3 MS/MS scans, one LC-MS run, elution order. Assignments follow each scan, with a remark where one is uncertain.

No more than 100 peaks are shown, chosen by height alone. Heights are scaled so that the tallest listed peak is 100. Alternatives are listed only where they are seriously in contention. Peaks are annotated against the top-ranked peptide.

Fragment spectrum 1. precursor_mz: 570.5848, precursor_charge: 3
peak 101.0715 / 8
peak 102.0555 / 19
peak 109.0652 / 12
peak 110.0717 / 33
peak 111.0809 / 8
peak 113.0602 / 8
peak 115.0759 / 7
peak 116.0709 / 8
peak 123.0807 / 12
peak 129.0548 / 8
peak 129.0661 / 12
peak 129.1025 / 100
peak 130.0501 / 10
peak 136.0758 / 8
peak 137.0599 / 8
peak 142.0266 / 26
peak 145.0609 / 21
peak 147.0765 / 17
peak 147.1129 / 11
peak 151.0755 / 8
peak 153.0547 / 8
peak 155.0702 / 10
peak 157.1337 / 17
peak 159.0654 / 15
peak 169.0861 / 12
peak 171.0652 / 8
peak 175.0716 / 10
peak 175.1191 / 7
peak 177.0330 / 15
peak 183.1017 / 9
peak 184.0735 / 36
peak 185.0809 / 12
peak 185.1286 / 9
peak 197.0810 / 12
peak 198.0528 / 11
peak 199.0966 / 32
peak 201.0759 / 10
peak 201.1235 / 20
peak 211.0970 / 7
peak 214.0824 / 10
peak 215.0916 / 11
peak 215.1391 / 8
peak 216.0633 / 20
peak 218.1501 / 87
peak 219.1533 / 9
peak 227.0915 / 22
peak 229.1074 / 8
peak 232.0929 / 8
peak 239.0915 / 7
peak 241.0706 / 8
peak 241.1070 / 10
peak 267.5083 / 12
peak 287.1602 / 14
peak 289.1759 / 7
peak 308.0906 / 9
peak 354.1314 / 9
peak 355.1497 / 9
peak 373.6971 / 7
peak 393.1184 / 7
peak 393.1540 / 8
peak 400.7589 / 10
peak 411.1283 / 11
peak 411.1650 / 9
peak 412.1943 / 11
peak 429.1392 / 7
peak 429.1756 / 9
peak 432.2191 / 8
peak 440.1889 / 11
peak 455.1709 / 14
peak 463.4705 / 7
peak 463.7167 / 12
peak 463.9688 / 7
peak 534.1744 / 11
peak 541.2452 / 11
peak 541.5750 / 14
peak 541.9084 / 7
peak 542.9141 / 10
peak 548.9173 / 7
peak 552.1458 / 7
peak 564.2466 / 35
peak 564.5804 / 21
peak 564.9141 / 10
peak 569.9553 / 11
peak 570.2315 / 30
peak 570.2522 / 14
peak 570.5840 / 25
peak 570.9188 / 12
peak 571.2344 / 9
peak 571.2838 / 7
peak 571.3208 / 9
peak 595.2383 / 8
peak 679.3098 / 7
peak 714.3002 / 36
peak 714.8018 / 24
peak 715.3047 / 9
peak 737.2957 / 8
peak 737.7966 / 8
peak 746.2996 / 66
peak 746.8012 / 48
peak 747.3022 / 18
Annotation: -
Best hit: unknown
Neutral mass: 1708.733 Da

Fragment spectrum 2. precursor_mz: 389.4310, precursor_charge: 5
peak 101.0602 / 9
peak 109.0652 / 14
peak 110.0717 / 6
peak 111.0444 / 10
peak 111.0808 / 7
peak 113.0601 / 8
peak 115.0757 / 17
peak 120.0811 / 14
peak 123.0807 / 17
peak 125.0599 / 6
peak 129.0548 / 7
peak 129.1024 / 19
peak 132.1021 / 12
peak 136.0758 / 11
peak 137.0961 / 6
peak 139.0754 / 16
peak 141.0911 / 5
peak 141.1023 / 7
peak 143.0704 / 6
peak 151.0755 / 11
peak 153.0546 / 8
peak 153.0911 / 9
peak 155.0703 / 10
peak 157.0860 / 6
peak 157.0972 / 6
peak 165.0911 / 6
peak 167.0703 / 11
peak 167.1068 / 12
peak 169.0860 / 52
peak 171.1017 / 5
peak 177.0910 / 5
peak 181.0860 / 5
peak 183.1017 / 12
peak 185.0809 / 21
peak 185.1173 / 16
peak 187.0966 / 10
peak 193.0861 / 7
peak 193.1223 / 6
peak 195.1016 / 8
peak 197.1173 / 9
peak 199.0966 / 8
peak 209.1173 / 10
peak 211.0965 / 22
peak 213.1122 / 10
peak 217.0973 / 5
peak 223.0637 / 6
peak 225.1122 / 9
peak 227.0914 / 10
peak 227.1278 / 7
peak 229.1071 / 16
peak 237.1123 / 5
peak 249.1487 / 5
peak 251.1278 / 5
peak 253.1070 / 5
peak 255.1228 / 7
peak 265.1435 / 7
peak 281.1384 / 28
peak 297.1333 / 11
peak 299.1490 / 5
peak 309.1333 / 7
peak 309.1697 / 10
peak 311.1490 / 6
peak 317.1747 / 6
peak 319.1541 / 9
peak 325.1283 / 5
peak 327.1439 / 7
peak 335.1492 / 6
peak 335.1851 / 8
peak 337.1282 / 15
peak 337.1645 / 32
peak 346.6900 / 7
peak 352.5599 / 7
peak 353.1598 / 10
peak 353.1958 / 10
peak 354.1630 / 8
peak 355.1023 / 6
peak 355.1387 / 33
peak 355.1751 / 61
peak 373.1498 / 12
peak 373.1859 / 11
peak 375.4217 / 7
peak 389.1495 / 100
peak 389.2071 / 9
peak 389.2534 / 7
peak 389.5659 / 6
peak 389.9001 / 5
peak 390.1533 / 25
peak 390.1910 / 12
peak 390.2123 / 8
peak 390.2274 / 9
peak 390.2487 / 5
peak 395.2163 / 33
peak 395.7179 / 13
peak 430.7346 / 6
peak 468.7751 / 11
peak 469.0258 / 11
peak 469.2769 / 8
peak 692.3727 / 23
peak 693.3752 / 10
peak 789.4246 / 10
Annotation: -
Best hit: not identified
Neutral mass: 1942.119 Da

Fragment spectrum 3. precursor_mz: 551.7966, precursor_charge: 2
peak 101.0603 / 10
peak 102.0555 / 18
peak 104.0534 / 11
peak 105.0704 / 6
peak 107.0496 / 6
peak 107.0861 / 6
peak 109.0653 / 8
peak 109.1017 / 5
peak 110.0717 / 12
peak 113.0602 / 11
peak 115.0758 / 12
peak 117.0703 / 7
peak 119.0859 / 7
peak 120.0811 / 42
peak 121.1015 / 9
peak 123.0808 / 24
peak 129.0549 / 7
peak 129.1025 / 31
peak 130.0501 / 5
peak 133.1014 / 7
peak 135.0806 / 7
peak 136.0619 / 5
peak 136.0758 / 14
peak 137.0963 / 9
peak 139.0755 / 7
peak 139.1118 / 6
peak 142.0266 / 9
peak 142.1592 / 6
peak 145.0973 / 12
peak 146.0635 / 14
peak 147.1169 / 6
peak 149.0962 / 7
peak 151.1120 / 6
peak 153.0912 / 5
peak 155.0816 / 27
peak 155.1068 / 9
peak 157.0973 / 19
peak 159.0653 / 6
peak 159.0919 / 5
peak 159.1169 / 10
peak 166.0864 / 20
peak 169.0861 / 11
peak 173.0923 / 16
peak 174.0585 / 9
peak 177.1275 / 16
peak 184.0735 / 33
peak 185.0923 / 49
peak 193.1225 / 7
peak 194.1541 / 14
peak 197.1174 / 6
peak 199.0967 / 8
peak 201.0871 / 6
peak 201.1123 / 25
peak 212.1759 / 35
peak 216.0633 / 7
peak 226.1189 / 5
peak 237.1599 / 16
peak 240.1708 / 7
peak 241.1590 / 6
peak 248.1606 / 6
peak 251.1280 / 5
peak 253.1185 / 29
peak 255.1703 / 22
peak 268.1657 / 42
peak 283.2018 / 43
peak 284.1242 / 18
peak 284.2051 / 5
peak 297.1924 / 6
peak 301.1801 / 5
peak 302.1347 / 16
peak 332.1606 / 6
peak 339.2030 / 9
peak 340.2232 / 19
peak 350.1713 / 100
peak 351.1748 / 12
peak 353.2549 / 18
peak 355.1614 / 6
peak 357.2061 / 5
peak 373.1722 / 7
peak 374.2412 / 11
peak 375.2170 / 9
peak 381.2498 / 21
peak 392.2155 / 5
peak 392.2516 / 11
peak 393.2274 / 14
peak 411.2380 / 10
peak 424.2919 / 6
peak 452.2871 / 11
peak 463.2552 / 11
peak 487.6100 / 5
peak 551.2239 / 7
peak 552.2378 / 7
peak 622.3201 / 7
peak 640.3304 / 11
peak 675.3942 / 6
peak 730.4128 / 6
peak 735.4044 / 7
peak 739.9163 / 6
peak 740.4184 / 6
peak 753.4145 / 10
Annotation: 102.0555 imm(E); 120.0811 imm(F); 145.0973 a2; 155.0816 b2-H2O; 166.0864 y1; 173.0923 b2; 226.1189 internal-APG; 253.1185 y2; 268.1657 internal-PGL; 284.1242 b3-H2O; 302.1347 b3; 332.1606 y3-H2O; 339.2030 internal-APGL; 350.1713 y3; 351.1748 y3+i; 355.1614 b4-H2O; 373.1722 b4; 381.2498 internal-PGLI; 463.2552 y4; 622.3201 b7-H2O; 640.3304 b7; 730.4128 y7; 735.4044 b8-H2O; 753.4145 b8
Best hit: ATEAPGLIPSF (confidence 0.98)
Elemental formula: C51H79N11O16
Monoisotopic mass: 1101.5706 Da
Bond coverage: 7 of 10
Neutral mass: 1101.579 Da
Order not fixed by the main ion series: A1-T2, P5-L7

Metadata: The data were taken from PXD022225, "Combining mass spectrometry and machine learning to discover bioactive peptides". Sample organism: Mus musculus. Sample details: material: brain; strain: C57BL/KS; genotype: Lepr db/+; health: lean control; time: age 15 weeks. Digestion protocol: none (no protease). Precursors were fragmented using HCD.